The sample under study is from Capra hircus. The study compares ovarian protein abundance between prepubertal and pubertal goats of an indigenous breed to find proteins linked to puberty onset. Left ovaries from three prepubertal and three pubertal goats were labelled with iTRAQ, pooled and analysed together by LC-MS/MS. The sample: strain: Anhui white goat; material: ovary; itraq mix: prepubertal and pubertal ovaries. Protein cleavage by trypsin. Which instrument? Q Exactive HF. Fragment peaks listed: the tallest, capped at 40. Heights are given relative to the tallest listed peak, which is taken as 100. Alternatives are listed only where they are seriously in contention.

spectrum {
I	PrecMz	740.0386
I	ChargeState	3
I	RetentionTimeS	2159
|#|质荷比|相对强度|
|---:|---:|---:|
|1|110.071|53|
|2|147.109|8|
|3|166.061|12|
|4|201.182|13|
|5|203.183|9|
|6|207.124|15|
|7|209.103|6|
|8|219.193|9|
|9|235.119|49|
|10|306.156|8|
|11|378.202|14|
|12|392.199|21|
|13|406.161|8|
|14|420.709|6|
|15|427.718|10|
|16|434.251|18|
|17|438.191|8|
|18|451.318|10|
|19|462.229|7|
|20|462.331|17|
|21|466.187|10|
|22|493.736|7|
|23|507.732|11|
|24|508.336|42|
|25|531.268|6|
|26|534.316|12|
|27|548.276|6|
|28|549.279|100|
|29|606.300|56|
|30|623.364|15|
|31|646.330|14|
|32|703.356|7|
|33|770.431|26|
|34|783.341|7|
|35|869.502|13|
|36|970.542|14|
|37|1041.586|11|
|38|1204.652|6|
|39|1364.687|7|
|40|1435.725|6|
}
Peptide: (+304.21)-EDPHAC(+57.02)YATVFD(+57.02)K(+304.21), highly likely
Modified residues: an iTRAQ 8-plex tag on the N-terminus, carbamidomethylation on C6, carbamidomethylation on D12 and an iTRAQ 8-plex tag on K13; Theoretical neutral mass: 2217.0986 Da; Mass error: -2.1 ppm; Share of listed intensity explained: 63%; Bond coverage: 12 of 12; Order not shown by the fragments: none
Ion assignments:
ion	m/z
imm. H	110.071
int(PH-CO)	207.124
int(HA)	209.103
int(PH)	235.119
int(PHA)	306.156
b4++	392.199
b5++	427.718
b1+	434.251
y1+	451.318
int(PHAC(+57.02))	466.187
b6++	507.732
b2-H2O+	531.268
b2+	549.279
y2+	623.364
b3+	646.330
y3+	770.431
y4+	869.502
y5+	970.542
y6+	1041.586
y7+	1204.652
y8+	1364.687
y9+	1435.725